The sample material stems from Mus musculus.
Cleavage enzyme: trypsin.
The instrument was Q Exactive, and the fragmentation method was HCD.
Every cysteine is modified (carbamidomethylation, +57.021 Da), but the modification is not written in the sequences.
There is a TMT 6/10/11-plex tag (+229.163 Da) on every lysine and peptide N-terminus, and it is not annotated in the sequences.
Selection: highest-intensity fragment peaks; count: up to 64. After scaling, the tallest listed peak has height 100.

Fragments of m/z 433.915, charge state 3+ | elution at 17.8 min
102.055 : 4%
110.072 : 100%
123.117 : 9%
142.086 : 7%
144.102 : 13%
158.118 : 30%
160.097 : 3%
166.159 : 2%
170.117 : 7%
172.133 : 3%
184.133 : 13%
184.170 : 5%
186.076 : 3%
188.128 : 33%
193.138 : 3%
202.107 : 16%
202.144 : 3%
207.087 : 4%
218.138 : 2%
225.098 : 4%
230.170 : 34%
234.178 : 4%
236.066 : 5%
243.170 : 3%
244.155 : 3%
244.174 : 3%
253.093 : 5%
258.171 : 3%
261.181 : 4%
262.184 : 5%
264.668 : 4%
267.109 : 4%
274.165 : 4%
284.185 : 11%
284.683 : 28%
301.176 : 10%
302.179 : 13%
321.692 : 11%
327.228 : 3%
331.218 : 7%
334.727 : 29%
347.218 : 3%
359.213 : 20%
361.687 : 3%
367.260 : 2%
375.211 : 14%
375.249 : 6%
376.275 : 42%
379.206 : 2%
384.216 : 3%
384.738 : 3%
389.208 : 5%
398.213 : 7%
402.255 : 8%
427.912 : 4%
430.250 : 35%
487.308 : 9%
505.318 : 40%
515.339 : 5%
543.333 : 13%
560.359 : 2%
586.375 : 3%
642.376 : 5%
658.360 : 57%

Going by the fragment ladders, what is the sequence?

Precursor m/z = 433.915, charge = 3+, neutral mass = 1298.723 Da.

From a start of water plus a proton (19.018), the y ions read from the C-terminal end:
y1 376.275: +357.257 = K(+229.16)
y2 505.318: +129.043 = E
y3 642.376: +137.058 = H
The gap from the last y ion to the whole peptide (MH+) is 657.35, which corresponds to residues left unassigned

b ladder (N-terminus first), start = proton (1.007):
b1 359.213: +358.206 = E with the terminal +229.16
b2 430.250: +71.037 = A
b3 543.333: +113.083 = L/I
b4 658.360: +115.027 = D
End of the b ladder to MH+ - H2O: 623.36 = residues left unassigned

Peptide match EAIDHEK; calc. mass 1298.724 Da. Telling L from I takes more than these masses.

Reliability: almost certain
Interpreted peaks: 376.275 y1 | 505.318 y2 | 642.376 y3 | 321.692 y3++ | 379.206 y4++ | 359.213 b1 | 430.250 b2 | 543.333 b3 | 658.360 b4 | 398.213 b5++ | 487.308 y2-H2O | 244.155 y2-H2O++ | 389.208 b5-H2O++ | 331.218 a1 | 402.255 a2 | 515.339 a3 | 427.912 precursor-H2O+++ | 225.098 internal-DH-CO | 253.093 internal-DH | 267.109 internal-HE | 102.055 E immonium | 110.072 H immonium | 230.170 cleaved tag